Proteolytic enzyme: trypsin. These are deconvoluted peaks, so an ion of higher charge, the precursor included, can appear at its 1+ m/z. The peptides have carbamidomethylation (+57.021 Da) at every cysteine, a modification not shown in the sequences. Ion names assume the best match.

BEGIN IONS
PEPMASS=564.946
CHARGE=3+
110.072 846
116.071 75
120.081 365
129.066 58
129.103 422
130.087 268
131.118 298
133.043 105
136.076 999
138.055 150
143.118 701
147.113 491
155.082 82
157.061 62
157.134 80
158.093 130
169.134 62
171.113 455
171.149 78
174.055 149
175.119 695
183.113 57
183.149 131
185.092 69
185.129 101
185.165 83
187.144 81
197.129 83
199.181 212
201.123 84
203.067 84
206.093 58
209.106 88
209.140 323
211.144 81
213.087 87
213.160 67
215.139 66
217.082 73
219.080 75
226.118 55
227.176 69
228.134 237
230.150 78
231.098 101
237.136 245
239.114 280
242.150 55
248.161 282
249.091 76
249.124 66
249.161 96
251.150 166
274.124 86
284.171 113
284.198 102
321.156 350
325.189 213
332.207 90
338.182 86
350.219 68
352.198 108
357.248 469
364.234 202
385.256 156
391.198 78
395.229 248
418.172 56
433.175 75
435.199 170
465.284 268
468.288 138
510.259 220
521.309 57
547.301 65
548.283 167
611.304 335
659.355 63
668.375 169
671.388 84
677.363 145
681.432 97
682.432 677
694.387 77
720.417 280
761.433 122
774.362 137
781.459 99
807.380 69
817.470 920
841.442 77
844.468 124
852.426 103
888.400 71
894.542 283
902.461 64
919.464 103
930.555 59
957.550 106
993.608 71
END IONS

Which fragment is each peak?
- y_1 +K, 147.113
- y_2 +T, 248.161
- y_3 +F, 395.229
- y_4 +D, 510.259
- y_5 +T, 611.304
- y_6 +Y, 774.362
- b_2 +II, 227.176
- b_3 +H, 364.234
- b_4 +T, 465.284
- b_6 +PD, 677.363
- b_8 +QN, 919.464
- y_1-H2O, 129.103
- y_1-NH3, 130.087
- y_2-H2O, 230.150
- y_2-NH3++, 116.071
- b_6-H2O, 659.355
- a_2, 199.181
- internal-IHT, 352.198
- immonium H, 110.072
- immonium F, 120.081
- immonium Y, 136.076

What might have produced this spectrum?
IIHTPDQNYTDFTK, 99%

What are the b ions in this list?
b2, b3, b4, b6 and b8.

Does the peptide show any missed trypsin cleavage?
Missed sites: 0.